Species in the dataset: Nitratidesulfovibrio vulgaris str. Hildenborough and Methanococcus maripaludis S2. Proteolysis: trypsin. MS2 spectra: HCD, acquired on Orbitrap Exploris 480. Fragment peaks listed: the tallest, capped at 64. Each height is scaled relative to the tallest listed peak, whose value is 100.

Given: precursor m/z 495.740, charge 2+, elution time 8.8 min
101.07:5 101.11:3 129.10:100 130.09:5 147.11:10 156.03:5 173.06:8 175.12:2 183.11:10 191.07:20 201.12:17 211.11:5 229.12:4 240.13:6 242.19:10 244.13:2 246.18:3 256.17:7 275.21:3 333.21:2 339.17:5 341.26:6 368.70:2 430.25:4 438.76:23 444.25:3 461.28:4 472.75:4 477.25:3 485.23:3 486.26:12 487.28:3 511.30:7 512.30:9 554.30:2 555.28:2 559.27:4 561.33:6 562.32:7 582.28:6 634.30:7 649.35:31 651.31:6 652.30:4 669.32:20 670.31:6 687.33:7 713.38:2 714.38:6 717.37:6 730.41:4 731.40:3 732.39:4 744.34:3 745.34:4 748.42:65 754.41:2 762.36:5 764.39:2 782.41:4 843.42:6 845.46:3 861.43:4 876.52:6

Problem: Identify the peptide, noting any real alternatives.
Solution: EVQKDSIDG, probability 99%

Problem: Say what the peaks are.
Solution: 191.07 y_2 +DG, 634.30 y_6, 762.36 y_7 +Q, 861.43 y_8 +V, 229.12 b_2 +EV, 687.33 b_6, 173.06 y_2-H2O, 744.34 y_7-H2O, 745.34 y_7-NH3, 843.42 y_8-H2O, 211.11 b_2-H2O, 339.17 b_3-H2O, 582.28 b_5-H2O, 669.32 b_6-H2O, 782.41 b_7-H2O, 201.12 a_2, 444.25 int KDSI, 101.07 immonium Q, 101.11 immonium K
Likely also present: IKVSTGASVK/2 at m/z 495.30, with 147.11 y_1, 242.19 b_2, 246.18 y_2, 333.21 y_3, 341.26 b_3, 562.32 y_6, 649.35 y_7, 748.42 y_8, 876.52 y_9